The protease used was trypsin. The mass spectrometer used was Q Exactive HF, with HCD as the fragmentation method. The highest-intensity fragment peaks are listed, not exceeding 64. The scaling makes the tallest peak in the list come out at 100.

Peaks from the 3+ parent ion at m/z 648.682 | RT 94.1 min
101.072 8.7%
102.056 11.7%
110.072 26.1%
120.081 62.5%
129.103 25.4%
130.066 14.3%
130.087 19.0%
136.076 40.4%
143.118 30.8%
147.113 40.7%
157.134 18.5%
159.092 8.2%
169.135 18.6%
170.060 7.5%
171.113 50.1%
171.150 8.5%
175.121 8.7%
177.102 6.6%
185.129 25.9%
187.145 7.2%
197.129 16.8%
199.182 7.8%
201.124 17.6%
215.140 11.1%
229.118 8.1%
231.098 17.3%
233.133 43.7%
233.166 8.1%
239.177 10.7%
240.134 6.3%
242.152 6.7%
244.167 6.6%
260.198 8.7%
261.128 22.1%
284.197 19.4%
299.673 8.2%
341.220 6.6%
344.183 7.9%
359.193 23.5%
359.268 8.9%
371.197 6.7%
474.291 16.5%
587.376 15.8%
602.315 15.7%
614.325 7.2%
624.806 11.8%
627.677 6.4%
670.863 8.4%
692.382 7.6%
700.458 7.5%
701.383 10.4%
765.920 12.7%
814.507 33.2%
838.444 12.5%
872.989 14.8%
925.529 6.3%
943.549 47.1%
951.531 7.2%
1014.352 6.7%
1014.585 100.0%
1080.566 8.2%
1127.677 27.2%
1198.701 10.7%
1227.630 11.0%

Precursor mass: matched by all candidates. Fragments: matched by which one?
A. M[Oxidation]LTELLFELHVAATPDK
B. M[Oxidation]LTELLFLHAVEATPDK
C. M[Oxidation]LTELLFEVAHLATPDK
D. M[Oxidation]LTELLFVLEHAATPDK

A, which is M[Oxidation]LTELLFELHVAATPDK.

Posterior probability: 99%
Peaks accounted for: 147.113 y1; 359.193 y3; 602.315 y6; 701.383 y7; 838.444 y8; 951.531 y9; 1080.566 y10; 1227.630 y11; 614.325 y11^2+; 670.863 y12^2+; 261.128 b2; 129.103 y1-H2O; 130.087 y1-NH3; 197.129 b2-CH4SO; 233.133 a2; 242.152 internal VAA; 344.183 internal LTE; 102.056 imm. E; 110.072 imm. H; 120.081 imm. F
Apparently also in the isolation window: VAIAENLLDVIK (2+, m/z 649.39): 171.113 b2; 260.198 y2; 284.197 b3; 359.268 y3; 474.291 y4; 587.376 y5; 700.458 y6; 814.507 y7; 943.549 y8; 1014.585 y9; 1198.701 y11